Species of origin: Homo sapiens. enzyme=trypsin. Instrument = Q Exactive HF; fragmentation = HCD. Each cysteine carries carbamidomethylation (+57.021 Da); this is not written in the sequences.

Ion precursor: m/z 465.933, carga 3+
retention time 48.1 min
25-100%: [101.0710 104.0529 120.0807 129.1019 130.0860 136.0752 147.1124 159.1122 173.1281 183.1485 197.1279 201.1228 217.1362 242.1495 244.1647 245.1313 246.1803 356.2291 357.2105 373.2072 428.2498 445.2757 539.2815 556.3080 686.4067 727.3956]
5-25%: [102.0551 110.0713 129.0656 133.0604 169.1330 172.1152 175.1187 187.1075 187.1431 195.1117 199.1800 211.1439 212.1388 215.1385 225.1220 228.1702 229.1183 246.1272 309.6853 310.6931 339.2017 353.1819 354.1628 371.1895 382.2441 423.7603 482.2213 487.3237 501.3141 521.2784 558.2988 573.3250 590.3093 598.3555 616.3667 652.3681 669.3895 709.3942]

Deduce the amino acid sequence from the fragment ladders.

Precursor m/z 465.933 at 3+ works out to 1394.777 Da neutral mass.

From the C-terminus, the y series, with water plus one proton (19.018) as its origin:
y1 147.1124: +128.0946 = K
y2 246.1803: +99.0679 = V
y4 487.3237: +241.1434 = tentatively L/I + Q, order unknown
y5 616.3667: +129.0430 = E
y6 727.3956: +111.0289 = Q(-17.03)
The gap from the last y ion to the whole peptide (MH+) is 668.39, which corresponds to an unassigned stretch

b ions in order from the N-terminus, measured from a proton (1.007):
b2 228.1702: +227.1629 = tentatively K + V, order unknown
b3 357.2105: +129.0403 = E
b4 428.2498: +71.0393 = A
b5 556.3080: +128.0582 = Q
b6 669.3895: +113.0815 = L/I

These singly charged ions give only part of the sequence: [227.1629]EAQLQ[Ammonia-loss]E[241.1434]VK. L stands for leucine or isoleucine, which have the same mass.

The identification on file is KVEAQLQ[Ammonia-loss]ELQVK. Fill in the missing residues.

- KV: calculated 227.163, observed 227.1629
- LQ: calculated 241.143, observed 241.1434
Calculated mass 1394.777 Da; observed 1394.777 Da.

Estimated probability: 90%
Peak identities: 147.1124 y1 | 246.1803 y2 | 487.3237 y4 | 244.1647 y4^2+ | 616.3667 y5 | 727.3956 y6 | 228.1702 b2 | 357.2105 b3 | 428.2498 b4 | 556.3080 b5 | 669.3895 b6 | 129.1019 y1-H2O | 130.0860 y1-NH3 | 356.2291 y3-H2O | 598.3555 y5-H2O | 211.1439 b2-NH3 | 339.2017 b3-H2O | 539.2815 b5-NH3 | 652.3681 b6-NH3 | 353.1819 int(QLQ[Ammonia-loss]) | 354.1628 int(LQ[Ammonia-loss]E) | 371.1895 int(ELQ) | 482.2213 int(QLQ[Ammonia-loss]E) | 101.0710 imm Q | 102.0551 imm E